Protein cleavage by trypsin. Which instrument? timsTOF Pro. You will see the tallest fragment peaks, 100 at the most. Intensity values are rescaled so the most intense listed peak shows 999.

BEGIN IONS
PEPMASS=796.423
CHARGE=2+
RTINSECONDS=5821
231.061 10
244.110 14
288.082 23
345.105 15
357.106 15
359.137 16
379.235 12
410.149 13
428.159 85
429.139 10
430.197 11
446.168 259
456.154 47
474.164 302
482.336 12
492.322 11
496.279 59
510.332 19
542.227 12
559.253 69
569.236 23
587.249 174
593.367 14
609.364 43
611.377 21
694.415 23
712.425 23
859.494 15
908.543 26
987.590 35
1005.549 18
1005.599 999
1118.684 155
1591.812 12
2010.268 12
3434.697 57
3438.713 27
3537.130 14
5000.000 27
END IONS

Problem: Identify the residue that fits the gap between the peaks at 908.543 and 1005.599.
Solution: Measured gap 97.056 versus residue mass 97.053: a match to proline (P).

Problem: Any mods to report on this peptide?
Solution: No reportable modification.

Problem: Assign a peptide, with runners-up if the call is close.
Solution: DDGWIPLSVLTTFK (confidence 99%)

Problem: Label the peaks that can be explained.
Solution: b_2 at 231.061; internal GW at 244.110; b_3 at 288.082; internal DGW at 359.137; a_4 at 446.168; b_4-H2O at 456.154; b_4 at 474.164; y_4 at 496.279; internal PLSVL at 510.332; a_5 at 559.253; b_5-H2O at 569.236; b_5 at 587.249; y_5 at 609.364; internal PLSVLT at 611.377; y_8 at 908.543; y_9-H2O at 987.590; y_9 at 1005.599; y_10 at 1118.684

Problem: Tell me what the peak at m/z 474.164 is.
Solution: m/z 474.164 corresponds to b_4, i.e. the first 4 residues (DDGW), charge 1+.